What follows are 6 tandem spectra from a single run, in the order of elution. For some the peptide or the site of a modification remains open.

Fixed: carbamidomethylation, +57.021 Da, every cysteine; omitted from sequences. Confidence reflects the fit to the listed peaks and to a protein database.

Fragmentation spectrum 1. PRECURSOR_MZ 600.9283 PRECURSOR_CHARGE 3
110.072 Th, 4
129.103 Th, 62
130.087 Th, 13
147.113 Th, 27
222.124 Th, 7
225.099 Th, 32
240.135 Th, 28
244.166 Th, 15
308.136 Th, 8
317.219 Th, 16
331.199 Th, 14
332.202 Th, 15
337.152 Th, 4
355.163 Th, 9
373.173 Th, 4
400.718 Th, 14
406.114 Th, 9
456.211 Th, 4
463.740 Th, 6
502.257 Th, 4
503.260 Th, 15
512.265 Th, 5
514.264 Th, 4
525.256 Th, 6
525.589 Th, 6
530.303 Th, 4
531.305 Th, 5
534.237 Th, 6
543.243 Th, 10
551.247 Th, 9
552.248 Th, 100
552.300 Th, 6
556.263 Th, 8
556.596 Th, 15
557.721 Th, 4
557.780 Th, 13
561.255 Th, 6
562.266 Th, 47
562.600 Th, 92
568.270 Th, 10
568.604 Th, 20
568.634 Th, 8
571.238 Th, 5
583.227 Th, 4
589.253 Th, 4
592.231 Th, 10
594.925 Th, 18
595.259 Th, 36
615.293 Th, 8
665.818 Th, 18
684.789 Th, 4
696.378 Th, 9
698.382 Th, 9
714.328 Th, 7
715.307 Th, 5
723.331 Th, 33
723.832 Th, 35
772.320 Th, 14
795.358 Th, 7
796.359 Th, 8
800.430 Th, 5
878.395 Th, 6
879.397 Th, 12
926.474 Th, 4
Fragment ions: y1 at 147.113, y3 at 317.219, y7 at 800.430, y7^2+ at 400.718, y14^2+ at 772.320, b3 at 373.173, b5 at 589.253, y1-18 at 129.103, y1-17 at 130.087, y9-98 at 926.474, y9-98^2+ at 463.740, y10-98^2+ at 514.264, y11-98^2+ at 557.780, y12-98^2+ at 615.293, y13-98^2+ at 665.818, y14-98^2+ at 723.331, b2-18 at 240.135, b3-18 at 355.163, b4-18 at 456.211, b5-18 at 571.238, a5 at 561.255, parent-98^3+ at 568.270, parent-18^3+ at 594.925, parent-17^3+ at 595.259, parent-98^3+ isotope at 568.604, y14-98^2+ isotope at 723.832
Potential peptides:
* EKDTDSTGS[Phospho]PDRDGIK (strong)

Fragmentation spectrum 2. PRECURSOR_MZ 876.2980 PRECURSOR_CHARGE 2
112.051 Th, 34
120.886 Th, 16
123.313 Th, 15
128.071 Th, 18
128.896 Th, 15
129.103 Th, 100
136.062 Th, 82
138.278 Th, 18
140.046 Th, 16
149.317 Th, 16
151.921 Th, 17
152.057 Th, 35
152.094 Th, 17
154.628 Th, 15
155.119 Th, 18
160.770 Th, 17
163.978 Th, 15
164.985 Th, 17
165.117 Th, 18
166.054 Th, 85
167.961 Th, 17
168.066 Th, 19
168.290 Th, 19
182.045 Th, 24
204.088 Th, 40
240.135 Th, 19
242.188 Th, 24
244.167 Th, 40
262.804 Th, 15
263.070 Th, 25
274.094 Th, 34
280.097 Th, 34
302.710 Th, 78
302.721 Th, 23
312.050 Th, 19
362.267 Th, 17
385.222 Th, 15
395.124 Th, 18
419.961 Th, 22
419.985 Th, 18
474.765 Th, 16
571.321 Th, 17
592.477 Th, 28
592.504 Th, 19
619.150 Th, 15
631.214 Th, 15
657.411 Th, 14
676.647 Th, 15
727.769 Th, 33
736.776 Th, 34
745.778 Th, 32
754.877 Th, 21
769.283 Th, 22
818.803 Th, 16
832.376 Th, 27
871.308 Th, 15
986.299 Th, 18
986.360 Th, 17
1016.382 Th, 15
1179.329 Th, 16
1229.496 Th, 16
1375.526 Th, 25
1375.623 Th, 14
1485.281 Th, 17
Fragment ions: y1 at 166.054, y2 at 280.097, y3 at 395.124, y2-17 at 263.070
Potential peptides:
* ESLKEEDES[Phospho]DDDNM[Oxidation] (very weak)
* ES[Phospho]LKEEDESDDDNM[Oxidation] (very weak)
Same sequence; the site is what is uncertain.

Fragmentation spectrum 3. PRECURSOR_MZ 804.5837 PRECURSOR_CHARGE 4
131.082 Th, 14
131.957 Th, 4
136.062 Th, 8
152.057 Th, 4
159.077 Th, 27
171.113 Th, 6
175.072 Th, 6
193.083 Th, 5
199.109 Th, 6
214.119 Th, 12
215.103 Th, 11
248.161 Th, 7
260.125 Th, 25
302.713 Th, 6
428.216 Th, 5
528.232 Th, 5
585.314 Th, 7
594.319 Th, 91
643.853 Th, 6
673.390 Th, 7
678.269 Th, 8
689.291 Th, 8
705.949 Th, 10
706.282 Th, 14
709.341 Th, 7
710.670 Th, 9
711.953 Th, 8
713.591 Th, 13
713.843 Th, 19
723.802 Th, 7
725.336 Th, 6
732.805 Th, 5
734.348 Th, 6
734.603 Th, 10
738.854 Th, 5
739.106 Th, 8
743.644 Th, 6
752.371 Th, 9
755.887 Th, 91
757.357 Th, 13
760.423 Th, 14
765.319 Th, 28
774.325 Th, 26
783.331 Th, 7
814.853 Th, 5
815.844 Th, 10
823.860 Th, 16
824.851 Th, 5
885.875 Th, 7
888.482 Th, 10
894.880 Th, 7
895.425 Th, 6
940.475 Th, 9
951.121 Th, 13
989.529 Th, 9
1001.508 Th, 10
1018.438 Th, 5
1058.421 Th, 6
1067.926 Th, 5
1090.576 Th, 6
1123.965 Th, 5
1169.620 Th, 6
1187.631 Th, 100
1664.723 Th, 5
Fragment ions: y2 at 193.083, b18^3+ at 678.269, b19^3+ at 711.953, b20^2+ at 1123.965, y2-18 at 175.072, b19-98^2+ at 1018.438, b19-18^2+ at 1058.421
Potential peptides:
* S[Phospho]KSDNSSHPQKDEGDNPETIMSSGNVNSSS (very weak)
* SKSDNSS[Phospho]HPQKDEGDNPETIMSSGNVNSSS (very weak)
* SKS[Phospho]DNSSHPQKDEGDNPETIMSSGNVNSSS (very weak)
* SKSDNS[Phospho]SHPQKDEGDNPETIMSSGNVNSSS (very weak)
Same sequence; the site is what is uncertain.

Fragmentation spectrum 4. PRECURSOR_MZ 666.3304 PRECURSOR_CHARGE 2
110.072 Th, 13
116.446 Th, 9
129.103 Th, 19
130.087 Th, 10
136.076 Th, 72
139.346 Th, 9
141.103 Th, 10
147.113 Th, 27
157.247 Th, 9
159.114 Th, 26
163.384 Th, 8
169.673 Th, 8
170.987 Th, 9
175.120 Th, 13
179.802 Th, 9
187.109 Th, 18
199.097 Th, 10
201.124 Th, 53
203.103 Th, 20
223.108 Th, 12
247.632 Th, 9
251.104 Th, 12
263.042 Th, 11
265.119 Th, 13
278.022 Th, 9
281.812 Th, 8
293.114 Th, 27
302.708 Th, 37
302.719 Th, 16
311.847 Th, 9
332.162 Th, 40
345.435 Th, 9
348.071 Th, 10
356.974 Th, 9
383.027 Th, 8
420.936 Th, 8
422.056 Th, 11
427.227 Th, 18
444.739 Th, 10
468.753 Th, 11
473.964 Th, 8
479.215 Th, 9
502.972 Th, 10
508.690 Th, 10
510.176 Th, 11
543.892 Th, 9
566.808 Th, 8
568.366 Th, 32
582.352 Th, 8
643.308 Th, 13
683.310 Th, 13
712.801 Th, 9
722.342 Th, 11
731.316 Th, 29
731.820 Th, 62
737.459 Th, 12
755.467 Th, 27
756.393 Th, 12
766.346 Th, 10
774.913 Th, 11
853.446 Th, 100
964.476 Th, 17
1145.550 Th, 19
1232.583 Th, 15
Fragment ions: y1 at 147.113, y5 at 643.308, y6 at 756.393, y7 at 853.446, y7^2+ at 427.227, y9 at 1145.550, y10 at 1232.583, b2 at 187.109, b4 at 479.215, y1-18 at 129.103, y1-17 at 130.087, y7-98 at 755.467, y8-18 at 964.476, b3-18 at 332.162, a2 at 159.114, Y immonium at 136.076
Potential peptides:
* VSYEPITTT[Phospho]LK (very weak)
* VSYEPITT[Phospho]TLK (very weak)
* VSYEPIT[Phospho]TTLK (very weak)
Same sequence; the site is what is uncertain.

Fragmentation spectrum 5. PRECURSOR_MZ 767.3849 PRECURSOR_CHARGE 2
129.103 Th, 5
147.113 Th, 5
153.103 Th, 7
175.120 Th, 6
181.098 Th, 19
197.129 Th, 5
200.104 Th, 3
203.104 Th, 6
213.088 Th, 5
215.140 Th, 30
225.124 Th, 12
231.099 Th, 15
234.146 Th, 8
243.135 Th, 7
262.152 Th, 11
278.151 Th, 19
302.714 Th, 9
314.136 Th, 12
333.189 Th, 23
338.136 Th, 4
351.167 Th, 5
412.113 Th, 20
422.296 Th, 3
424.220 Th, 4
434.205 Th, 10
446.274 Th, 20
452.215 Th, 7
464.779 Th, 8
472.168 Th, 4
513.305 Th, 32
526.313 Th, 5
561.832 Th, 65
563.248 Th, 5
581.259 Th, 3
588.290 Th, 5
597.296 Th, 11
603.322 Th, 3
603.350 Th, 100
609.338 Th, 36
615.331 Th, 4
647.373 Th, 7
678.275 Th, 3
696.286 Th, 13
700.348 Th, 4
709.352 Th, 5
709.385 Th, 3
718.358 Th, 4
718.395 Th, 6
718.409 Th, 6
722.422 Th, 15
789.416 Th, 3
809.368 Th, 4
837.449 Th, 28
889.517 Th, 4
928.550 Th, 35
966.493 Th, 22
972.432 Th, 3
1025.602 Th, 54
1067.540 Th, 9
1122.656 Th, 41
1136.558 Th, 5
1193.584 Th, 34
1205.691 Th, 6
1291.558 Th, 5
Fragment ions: y1 at 147.113, y2 at 234.146, y6 at 647.373, y7 at 718.409, y9 at 928.550, y9^2+ at 464.779, y10 at 1025.602, y10^2+ at 513.305, y11 at 1122.656, y11^2+ at 561.832, b2 at 231.099, b3 at 412.113, y1-18 at 129.103, y12-98 at 1205.691, y12-98^2+ at 603.350, b2-18 at 213.088, b3-98 at 314.136, b8-98 at 789.416, a2 at 203.104, parent-98^2+ at 718.395
Potential peptides:
* TET[Phospho]PPPLASLNVSK (very strong)

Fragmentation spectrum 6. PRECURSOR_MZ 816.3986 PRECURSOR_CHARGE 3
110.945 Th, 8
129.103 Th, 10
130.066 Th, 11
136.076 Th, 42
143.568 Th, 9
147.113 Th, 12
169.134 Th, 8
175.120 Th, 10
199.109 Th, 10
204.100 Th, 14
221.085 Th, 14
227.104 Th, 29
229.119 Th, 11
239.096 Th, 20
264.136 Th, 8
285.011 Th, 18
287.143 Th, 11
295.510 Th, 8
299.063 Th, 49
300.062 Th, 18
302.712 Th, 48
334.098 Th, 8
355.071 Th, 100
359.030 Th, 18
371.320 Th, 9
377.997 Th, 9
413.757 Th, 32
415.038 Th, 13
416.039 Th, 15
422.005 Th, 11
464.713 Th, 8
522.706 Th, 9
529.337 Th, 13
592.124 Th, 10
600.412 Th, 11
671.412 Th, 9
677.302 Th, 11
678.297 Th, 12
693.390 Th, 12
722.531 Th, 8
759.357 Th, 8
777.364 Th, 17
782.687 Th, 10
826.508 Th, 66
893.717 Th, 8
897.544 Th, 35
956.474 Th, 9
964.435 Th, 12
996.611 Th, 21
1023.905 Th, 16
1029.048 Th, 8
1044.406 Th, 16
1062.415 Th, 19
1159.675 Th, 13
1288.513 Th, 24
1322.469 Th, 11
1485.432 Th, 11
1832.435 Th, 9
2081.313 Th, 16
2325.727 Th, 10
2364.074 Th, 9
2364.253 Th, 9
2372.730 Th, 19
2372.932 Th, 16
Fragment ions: y1 at 147.113, y5 at 600.412, y7 at 826.508, y7^2+ at 413.757, y8 at 897.544, y9 at 996.611, y10 at 1159.675, y12^2+ at 693.390, b8 at 1062.415, b10 at 1288.513, y1-18 at 129.103, b8-98 at 964.435, b8-18 at 1044.406, b8-18^2+ at 522.706, b11-98^2+ at 677.302, Y immonium at 136.076
Potential peptides:
* KTWT[Phospho]FCGTPEYVAPEIILNK (weak)
* KT[Phospho]WTFCGTPEYVAPEIILNK (weak)
Same sequence; the site is what is uncertain.

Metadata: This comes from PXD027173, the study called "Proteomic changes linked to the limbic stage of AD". The sample was taken from Homo sapiens. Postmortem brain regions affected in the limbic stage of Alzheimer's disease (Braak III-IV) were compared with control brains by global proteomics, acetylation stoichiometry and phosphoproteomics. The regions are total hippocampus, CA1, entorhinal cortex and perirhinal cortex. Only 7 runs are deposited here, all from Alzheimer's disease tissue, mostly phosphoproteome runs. Sample conditions: material: brain tissue, perirhinal cortex; clinical group: Alzheimer's disease (Braak stage III-IV); extract: Fe(III)-IMAC phosphopeptide enrichment. Proteolysis: trypsin. Spectra were acquired by HCD fragmentation; the instrument was Q Exactive HF.